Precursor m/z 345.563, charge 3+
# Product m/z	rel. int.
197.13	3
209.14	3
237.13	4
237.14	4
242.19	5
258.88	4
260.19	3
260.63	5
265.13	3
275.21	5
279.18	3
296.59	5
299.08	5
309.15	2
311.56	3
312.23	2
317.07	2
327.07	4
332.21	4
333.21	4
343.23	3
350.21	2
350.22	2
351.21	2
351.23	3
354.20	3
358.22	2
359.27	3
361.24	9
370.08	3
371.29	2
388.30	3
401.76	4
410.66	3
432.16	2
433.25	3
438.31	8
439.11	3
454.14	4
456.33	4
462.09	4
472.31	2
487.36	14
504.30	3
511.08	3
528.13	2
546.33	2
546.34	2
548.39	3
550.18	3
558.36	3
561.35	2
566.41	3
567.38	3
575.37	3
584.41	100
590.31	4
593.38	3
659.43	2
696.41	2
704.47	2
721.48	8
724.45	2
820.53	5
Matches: {"TIVHPVLKK": "99%"}
PTMs: none | Elemental formula: C49H87N13O11 | Explained intensity: 44% | Backbone bonds with an ion: 5 of 8 | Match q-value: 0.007 | Residues the ladder does not order: T1-I2, V6-L7
Peak labels:
ion	m/z
y2	275.21
y4	487.36
y5	584.41
y6 2+	361.24
y7	820.53
y5-NH3	567.38
b2-H2O	197.13
b4-H2O	433.25

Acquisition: Species of origin: Caulobacter vibrioides. The sample: material: whole cells (total protein fraction). Cleaved with trypsin. Data were collected on timsTOF Pro.